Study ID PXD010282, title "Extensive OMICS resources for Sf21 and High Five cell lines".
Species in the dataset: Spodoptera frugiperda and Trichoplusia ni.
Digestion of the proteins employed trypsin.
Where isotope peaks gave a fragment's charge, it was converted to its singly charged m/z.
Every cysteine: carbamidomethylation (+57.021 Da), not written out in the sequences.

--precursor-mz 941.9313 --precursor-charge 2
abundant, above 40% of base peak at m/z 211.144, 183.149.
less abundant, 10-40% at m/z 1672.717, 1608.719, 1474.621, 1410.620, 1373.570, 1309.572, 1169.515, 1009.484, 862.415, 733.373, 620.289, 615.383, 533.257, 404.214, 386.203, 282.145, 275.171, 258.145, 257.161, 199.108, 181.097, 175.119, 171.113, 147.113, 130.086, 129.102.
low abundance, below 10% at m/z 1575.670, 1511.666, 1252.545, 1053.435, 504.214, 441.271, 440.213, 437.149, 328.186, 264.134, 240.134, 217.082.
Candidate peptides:
* PLPTTGM(ox)CFELSEEQK, 0.99
Elemental formula: C80H127N19O29S2
Mass error: -0.4 ppm
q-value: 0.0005
Neutral mass: 1881.848 Da
Stretches of unproven order: P1-L2, G6-M7
Labelled peaks: 183.149 a2, 211.144 b2, 620.289 y5, 1672.717 y14, 1608.719 y14-CH4SO, 171.113 internal PT-CO, 258.145 y2-NH3, 199.108 internal PT, 129.102 y1-H2O, 733.373 y6, 386.203 y3-H2O, 275.171 y2, 147.113 y1, 1169.515 y9, 181.097 internal PT-H2O, 862.415 y7, 1410.620 y12-CH4SO, 257.161 y2-H2O, 1309.572 y11-CH4SO, 130.086 y1-NH3, 1009.484 y8, 1474.621 y12, 533.257 y4, 404.214 y3, 1373.570 y11, 1511.666 y13-CH4SO, 437.149 internal CFE, 217.082 internal SE, 1252.545 y10-CH4SO, 504.214 internal PTTGM(ox), 1575.670 y13